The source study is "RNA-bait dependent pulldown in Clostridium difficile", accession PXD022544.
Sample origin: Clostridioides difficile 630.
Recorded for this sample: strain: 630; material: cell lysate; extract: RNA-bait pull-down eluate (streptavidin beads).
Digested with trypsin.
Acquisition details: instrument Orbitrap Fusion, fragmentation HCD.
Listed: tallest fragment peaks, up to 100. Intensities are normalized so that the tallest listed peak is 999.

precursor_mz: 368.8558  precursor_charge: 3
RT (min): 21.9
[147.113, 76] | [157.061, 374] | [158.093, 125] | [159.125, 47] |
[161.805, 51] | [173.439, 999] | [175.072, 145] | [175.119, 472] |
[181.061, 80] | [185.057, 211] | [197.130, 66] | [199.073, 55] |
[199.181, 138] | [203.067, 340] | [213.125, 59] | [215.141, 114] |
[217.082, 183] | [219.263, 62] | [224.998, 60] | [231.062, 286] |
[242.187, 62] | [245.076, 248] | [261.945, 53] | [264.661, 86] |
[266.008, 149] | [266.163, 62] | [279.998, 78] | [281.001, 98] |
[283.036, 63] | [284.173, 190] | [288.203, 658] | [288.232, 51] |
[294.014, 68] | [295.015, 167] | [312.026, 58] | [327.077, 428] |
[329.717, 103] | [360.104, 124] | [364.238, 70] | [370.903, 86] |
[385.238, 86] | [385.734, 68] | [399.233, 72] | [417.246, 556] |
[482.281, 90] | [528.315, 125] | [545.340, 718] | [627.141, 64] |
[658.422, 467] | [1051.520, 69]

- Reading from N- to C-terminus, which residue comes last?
  That is arginine (R).

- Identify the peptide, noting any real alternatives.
  1. SDDELKELR - 0.99

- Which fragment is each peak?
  {"175.119": "y1 +R", "288.203": "y2 +L", "417.246": "y3 +E", "545.340": "y4 +K", "658.422": "y5 +L", "329.717": "y5^2", "203.067": "b2 +SD", "158.093": "y1-NH3", "399.233": "y3-H2O", "528.315": "y4-NH3", "264.661": "y4-NH3^2", "185.057": "b2-H2O", "175.072": "a2", "217.082": "internal-DE-CO", "231.062": "internal-DD", "242.187": "internal-LK", "245.076": "internal-DE", "360.104": "internal-DDE"}